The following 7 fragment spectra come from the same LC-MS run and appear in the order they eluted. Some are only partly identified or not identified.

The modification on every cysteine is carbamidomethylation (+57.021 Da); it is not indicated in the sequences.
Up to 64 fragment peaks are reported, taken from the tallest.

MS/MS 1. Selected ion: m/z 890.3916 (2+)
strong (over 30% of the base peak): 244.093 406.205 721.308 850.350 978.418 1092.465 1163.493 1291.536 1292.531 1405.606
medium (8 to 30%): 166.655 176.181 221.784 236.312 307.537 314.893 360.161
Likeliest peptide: SSSLNQANQEADESGSR 0.99
Observed mass: 1778.769 Da
Termini: one end was not made by the enzyme
Ion assignments: [(406.205, "y4"), (721.308, "y7"), (850.350, "y8"), (978.418, "y9"), (1092.465, "y10"), (1163.493, "y11"), (1291.536, "y12"), (1405.606, "y13"), (244.093, "b3-18"), (1292.531, "y12 M+1")]

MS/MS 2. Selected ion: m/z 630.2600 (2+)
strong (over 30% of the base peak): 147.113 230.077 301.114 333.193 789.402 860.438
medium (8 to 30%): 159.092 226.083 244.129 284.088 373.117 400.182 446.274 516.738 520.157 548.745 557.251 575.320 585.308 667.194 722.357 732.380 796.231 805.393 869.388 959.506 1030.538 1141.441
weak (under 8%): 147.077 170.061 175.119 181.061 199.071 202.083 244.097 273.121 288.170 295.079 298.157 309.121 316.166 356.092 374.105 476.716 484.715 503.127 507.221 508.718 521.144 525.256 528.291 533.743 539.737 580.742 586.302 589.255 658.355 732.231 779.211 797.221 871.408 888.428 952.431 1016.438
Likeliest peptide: ENM[Oxidation]M[Dioxidation]MEIWK 0.55 / ENM[Oxidation]MM[Dioxidation]EIWK 0.30 / something unlisted 0.15
The site of the modification is ambiguous.
Observed mass: 1258.505 Da
Ion assignments (best match): [(147.113, "y1"), (333.193, "y2"), (446.274, "y3"), (575.320, "y4"), (869.388, "y6"), (1016.438, "y7"), (508.718, "y7^2"), (244.097, "b2"), (316.166, "y2-17"), (952.431, "y7-64"), (476.716, "y7-64^2"), (226.083, "b2-18"), (373.117, "b3-18"), (374.105, "b3-17"), (667.194, "b5-18"), (796.231, "b6-18"), (797.221, "b6-17"), (159.092, "Imm-W")]

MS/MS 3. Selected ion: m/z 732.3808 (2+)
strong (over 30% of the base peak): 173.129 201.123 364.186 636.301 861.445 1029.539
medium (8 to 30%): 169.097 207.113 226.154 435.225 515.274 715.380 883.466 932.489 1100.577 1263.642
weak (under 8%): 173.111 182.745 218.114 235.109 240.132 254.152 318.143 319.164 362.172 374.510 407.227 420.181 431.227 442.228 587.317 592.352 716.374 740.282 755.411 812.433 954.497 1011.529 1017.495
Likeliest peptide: TVYAPAPKPTYGAQ 0.99
Observed mass: 1462.747 Da
Termini: one end was not made by the enzyme
Ion assignments: [(218.114, "y2"), (636.301, "y6"), (861.445, "y8"), (431.227, "y8^2"), (932.489, "y9"), (1029.539, "y10"), (515.274, "y10^2"), (1100.577, "y11"), (1263.642, "y12"), (201.123, "b2"), (364.186, "b3"), (435.225, "b4"), (1011.529, "y10-18"), (173.129, "a2"), (407.227, "a4"), (169.097, "AP internal"), (207.113, "YA-28 internal"), (226.154, "PK internal"), (235.109, "YA internal"), (362.172, "PTY internal"), (587.317, "PKPTY internal")]

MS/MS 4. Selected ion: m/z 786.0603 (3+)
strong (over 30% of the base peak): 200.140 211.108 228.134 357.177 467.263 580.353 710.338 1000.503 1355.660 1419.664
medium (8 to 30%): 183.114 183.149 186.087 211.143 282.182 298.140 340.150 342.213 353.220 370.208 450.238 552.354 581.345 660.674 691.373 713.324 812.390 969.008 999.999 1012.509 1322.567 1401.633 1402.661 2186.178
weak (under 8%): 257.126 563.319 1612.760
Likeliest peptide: NLEPLAANIPYM[Oxidation]TVVGNHEEK at M+1 0.85 / something unlisted 0.15
Observed mass: 2355.159 Da (M+1 peak)
Ion assignments: [(713.324, "y6"), (812.390, "y7"), (1012.509, "y9"), (1419.664, "y12"), (710.338, "y12^2"), (999.999, "y18^2"), (228.134, "b2"), (357.177, "b3"), (1355.660, "y12-64"), (211.108, "b2-17"), (340.150, "b3-17"), (691.373, "b7-18"), (200.140, "a2"), (183.149, "PL-28 internal"), (186.087, "AN internal"), (211.143, "PL internal"), (257.126, "AAN internal"), (282.182, "PLA internal"), (353.220, "PLAA internal"), (370.208, "LAAN internal"), (467.263, "PLAAN internal"), (1000.503, "y18^2 M+1")]

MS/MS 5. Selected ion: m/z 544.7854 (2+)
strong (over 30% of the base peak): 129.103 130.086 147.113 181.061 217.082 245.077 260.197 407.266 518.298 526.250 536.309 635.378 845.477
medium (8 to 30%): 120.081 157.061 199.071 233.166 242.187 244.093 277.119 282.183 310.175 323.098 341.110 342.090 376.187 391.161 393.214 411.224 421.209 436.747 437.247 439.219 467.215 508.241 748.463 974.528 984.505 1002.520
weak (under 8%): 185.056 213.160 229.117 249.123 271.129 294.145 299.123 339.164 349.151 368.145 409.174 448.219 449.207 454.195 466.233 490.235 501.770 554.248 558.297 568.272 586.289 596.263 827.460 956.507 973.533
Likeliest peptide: DE[Dehydrated]NLVEFLK 0.30 / D[Dehydrated]ENLVEFLK 0.20 / something unlisted 0.50
The site of the modification is ambiguous.
Observed mass: 1087.556 Da
Ion assignments (best match): [(147.113, "y1"), (260.197, "y2"), (407.266, "y3"), (536.309, "y4"), (635.378, "y5"), (748.463, "y6"), (973.533, "y8"), (341.110, "b3"), (454.195, "b4"), (129.103, "y1-18"), (130.086, "y1-17"), (242.187, "y2-18"), (518.298, "y4-18"), (845.477, "y7-17"), (956.507, "y8-17"), (323.098, "b3-18"), (199.071, "a2"), (213.160, "LV internal"), (229.117, "VE internal"), (249.123, "EF-28 internal"), (277.119, "EF internal"), (339.164, "E[Dehydrated]NL internal"), (376.187, "VEF internal"), (120.081, "Imm-F")]

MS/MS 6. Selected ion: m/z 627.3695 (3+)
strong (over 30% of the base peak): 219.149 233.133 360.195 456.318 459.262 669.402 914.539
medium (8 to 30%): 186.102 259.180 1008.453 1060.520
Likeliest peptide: M[Oxidation]IVVPLPSISGNTVPIVK 0.90
Observed mass: 1879.087 Da
Termini: one end was not made by the enzyme
Ion assignments: [(456.318, "y4"), (914.539, "y9"), (360.195, "b3"), (459.262, "b4"), (669.402, "b6"), (233.133, "a2")]

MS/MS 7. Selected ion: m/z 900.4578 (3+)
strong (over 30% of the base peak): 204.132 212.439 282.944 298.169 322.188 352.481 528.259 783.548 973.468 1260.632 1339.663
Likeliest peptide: ALHPSDYLSAVGAGVSTVIDM[Oxidation]ASVHGK at M+1 0.60 / something unlisted 0.40
Observed mass: 2698.352 Da (M+1 peak)
Ion assignments: [(204.132, "y2"), (973.468, "y9"), (1260.632, "y12"), (322.188, "b3"), (528.259, "b10^2"), (1339.663, "b14")]

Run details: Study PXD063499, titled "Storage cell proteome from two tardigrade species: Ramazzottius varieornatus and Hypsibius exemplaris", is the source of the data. The study covers Ramazzottius varieornatus and Hypsibius exemplaris. Cleavage enzyme: trypsin. Spectra were acquired by HCD fragmentation; the instrument was Orbitrap Exploris 480.